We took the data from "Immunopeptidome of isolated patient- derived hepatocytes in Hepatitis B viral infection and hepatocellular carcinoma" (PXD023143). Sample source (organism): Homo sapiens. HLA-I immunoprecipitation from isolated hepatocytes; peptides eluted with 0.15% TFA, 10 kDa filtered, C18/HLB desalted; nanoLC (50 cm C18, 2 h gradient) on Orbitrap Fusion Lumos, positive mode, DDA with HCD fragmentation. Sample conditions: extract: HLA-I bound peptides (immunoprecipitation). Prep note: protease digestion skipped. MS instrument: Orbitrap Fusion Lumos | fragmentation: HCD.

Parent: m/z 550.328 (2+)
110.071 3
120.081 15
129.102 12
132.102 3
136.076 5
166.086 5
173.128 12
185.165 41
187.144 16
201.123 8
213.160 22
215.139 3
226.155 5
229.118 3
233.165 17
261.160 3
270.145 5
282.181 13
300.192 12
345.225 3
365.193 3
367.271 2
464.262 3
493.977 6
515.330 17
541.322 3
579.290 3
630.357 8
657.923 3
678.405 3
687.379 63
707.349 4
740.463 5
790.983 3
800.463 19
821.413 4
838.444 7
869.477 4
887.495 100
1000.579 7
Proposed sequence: VLSIGDGIARV, high, 99%
Modified residues: none | Share of listed intensity explained: 70% | Cleavages seen: 7 of 10 | Protein: ATP synthase F(1) complex subunit alpha, mitochondrial (ATP5F1A, P25705) | Protein positions: 74-84
Ion assignments:
  887.495 y9+
  687.379 y7+
  185.165 a2+
  213.160 b2+
  800.463 y8+
  515.330 y5+
  282.181 b3-H2O+
  173.128 internal LS-CO
  300.192 b3+
  630.357 y6+
  201.123 internal LS
  1000.579 y10+
  869.477 y9-H2O+
  345.225 y3+
  541.322 precursor-H2O++